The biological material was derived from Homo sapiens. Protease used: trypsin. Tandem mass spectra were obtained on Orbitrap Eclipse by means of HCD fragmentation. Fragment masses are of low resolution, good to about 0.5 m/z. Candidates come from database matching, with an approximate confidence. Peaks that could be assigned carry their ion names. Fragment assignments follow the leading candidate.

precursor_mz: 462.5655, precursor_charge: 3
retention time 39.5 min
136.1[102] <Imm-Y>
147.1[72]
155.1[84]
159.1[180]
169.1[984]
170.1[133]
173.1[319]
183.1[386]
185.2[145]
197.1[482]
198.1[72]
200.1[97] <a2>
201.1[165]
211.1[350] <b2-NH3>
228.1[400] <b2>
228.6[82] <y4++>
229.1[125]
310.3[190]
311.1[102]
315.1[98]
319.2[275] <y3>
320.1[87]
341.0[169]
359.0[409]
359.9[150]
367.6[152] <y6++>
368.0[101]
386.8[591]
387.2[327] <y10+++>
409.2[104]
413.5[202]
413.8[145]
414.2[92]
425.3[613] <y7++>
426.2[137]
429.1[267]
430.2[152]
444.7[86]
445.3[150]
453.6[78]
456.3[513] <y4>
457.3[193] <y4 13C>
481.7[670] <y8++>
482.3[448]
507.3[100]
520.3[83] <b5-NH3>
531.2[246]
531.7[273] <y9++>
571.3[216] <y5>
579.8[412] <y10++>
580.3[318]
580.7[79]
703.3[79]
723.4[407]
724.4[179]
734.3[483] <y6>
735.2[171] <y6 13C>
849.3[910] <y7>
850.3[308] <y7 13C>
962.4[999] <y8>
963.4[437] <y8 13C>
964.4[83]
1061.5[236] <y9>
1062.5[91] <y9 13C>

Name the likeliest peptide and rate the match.
LNPVLDYDHGSR
ID confidence: high
Could also be: none in contention

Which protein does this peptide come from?
Matrin-3 (MATR3, P43243), residues 196 to 207.

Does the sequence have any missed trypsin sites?
No missed cleavages.

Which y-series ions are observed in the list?
y3, y4, y5, y6, y7, y8, y9 and y10.